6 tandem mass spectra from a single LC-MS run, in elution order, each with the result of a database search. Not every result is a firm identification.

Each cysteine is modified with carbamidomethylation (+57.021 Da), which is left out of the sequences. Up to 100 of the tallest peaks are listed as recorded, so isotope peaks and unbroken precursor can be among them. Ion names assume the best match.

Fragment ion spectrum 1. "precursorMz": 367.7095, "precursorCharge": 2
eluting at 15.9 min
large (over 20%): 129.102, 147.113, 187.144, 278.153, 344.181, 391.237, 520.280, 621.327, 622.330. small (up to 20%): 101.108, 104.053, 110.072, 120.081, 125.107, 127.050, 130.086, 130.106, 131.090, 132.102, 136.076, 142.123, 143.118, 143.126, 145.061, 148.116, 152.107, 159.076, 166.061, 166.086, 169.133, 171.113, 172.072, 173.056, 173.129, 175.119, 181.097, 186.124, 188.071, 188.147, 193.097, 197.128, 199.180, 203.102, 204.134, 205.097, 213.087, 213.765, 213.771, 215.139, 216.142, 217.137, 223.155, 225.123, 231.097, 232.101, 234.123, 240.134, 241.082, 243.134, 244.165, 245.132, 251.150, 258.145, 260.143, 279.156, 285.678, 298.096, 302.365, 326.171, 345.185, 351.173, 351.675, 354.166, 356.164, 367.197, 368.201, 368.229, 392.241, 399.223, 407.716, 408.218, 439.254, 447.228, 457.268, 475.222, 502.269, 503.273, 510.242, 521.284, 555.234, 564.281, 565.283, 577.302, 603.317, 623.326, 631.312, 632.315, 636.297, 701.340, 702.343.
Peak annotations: no assignments
Putative peptide: none found

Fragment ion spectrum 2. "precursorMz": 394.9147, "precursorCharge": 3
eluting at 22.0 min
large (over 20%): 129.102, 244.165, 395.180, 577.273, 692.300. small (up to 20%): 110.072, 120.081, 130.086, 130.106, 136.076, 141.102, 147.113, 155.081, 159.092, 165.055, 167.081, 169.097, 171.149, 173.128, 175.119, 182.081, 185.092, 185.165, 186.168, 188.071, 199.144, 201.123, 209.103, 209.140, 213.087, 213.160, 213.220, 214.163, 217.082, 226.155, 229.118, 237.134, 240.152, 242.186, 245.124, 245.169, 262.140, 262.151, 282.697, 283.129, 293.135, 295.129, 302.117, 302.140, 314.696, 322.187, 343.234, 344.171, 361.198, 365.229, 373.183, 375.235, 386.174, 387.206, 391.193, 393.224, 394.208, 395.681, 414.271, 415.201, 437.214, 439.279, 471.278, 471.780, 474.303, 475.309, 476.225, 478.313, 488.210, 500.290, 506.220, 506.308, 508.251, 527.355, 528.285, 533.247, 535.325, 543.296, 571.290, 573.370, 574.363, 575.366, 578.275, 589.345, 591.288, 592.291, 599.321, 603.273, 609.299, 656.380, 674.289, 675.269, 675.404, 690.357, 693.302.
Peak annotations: y1 = 147.113 | y2 = 244.165 | y3 = 343.234 | y4 = 414.271 | y5 = 527.355 | y9 2+ = 471.278 | y10 2+ = 535.325 | b2 = 242.186 | b5 = 543.296 | b6 = 656.380 | y1-H2O = 129.102 | y1-NH3 = 130.086 | y2-H2O = 226.155 | y9-CH4SO 2+ = 439.279 | y1-H2O isotope = 130.106 | y2 isotope = 245.169 | y9 2+ isotope = 471.780
Putative peptide: LKPGM(+15.99)IIAVPK (90%)

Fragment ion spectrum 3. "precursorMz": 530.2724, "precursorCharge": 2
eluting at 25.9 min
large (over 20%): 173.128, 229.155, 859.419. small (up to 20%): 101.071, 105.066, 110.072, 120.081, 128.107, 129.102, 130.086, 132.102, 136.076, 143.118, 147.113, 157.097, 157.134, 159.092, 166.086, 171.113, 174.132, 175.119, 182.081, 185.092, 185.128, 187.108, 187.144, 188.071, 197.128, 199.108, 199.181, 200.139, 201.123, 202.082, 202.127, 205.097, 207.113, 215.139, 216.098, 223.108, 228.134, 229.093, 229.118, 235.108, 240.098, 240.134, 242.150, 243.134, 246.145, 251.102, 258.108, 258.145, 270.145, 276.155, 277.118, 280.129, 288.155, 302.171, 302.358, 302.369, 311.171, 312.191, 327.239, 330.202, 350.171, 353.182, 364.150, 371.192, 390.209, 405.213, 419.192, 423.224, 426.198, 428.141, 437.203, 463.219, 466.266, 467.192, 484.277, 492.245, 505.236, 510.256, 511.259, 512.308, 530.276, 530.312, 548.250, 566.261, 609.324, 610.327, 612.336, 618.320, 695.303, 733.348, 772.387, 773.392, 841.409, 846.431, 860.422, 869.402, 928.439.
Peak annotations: y1 = 147.113 | y2 = 276.155 | y3 = 423.224 | y4 = 510.256 | y5 = 609.324 | y6 = 772.387 | y7 = 859.419 | b2 = 201.123 | b3 = 288.155 | y1-H2O = 129.102 | y1-NH3 = 130.086 | y2-H2O = 258.145 | y3-H2O = 405.213 | y4-H2O = 492.245 | y7-H2O = 841.409 | b3-H2O = 270.145 | a2 = 173.128 | internal VS = 187.108 | internal SF-CO = 207.113 | internal SY-CO = 223.108 | internal SF = 235.108 | internal SY = 251.102 | internal FE = 277.118 | internal SYV = 350.171 | internal SFE = 364.150 | internal SYVS = 437.203 | internal VSFE = 463.219 | imm. F = 120.081 | imm. Y = 136.076 | a2 isotope = 174.132 | b2 isotope = 202.127 | y4 isotope = 511.259 | y5 isotope = 610.327 | y6 isotope = 773.392 | y7 isotope = 860.422
Putative peptide: SISYVSFEK (99%)

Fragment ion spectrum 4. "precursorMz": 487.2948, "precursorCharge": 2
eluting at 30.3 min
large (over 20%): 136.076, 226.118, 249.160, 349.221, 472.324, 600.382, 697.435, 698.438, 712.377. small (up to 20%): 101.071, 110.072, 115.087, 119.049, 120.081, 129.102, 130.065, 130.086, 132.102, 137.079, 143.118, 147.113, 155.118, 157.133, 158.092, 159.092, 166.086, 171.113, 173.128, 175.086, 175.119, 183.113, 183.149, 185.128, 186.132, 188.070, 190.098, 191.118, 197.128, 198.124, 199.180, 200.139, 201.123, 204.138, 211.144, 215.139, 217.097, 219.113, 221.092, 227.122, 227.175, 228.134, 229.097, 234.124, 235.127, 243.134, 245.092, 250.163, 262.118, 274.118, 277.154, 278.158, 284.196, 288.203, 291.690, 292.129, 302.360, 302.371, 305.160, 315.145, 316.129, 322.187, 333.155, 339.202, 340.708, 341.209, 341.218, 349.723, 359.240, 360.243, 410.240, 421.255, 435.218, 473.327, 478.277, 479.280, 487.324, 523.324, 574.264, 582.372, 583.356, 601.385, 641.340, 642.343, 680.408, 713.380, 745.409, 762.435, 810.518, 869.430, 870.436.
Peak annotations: y1 = 175.119 | y2 = 288.203 | y3 = 359.240 | y4 = 472.324 | y5 = 600.382 | y6 = 697.435 | y6 2+ = 349.221 | y7 = 810.518 | b2 = 277.154 | y1-NH3 = 158.092 | y5-NH3 = 583.356 | y6-NH3 = 680.408 | y6-NH3 2+ = 340.708 | a2 = 249.160 | internal LA-CO = 157.133 | internal LP-CO = 183.149 | internal LA = 185.128 | internal PQ-CO = 198.124 | internal LP = 211.144 | internal PQ = 226.118 | internal LPQ = 339.202 | internal PQLA = 410.240 | internal PQLAI = 523.324 | imm. Q = 101.071 | imm. Y = 136.076 | imm. Y isotope = 137.079 | internal PQ isotope = 227.122 | a2 isotope = 250.163 | b2 isotope = 278.158 | y6-NH3 2+ isotope = 341.209 | y6 2+ isotope = 349.723 | y3 isotope = 360.243 | y4 isotope = 473.327 | y5 isotope = 601.385 | y6 isotope = 698.438
Putative peptide: YLPQLAIR (99%)

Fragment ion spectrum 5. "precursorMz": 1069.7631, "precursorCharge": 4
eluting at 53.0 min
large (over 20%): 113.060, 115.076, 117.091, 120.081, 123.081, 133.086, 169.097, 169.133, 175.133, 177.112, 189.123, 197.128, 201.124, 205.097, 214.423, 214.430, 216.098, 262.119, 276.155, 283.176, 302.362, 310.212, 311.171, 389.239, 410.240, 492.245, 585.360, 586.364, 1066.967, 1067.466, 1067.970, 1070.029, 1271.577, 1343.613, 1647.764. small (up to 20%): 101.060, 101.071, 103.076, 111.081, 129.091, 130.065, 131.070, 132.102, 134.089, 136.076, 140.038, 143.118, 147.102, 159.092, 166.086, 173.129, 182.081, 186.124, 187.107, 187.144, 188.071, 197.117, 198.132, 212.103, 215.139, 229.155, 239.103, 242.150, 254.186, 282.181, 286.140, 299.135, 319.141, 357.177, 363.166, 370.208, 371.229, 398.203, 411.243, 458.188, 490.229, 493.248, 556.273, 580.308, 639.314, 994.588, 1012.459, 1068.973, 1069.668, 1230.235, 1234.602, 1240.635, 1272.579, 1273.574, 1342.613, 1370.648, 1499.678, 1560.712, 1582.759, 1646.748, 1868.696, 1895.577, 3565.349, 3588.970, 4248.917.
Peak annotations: no assignments
Putative peptide: not identified

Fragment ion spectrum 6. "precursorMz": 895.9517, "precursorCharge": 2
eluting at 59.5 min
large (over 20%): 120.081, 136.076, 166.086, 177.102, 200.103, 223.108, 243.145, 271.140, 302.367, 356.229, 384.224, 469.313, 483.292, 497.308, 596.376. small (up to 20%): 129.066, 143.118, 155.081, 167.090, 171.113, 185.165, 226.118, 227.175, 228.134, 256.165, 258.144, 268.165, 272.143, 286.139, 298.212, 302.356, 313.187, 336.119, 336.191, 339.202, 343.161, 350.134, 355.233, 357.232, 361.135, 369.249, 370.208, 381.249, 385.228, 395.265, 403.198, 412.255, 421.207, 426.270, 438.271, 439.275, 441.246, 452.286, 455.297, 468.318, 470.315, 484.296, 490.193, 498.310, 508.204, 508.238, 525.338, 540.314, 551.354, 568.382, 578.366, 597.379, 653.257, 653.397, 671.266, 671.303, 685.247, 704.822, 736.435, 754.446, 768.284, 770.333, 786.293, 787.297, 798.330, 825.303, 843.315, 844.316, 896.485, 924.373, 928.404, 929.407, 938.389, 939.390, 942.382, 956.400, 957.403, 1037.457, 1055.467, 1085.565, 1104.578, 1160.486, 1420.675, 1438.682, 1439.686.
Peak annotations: no assignments
Putative peptide: no peptide assigned

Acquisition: The sample derives from Legionella pneumophila. The protease here was trypsin. Spectra were acquired by HCD fragmentation; the instrument was Q Exactive.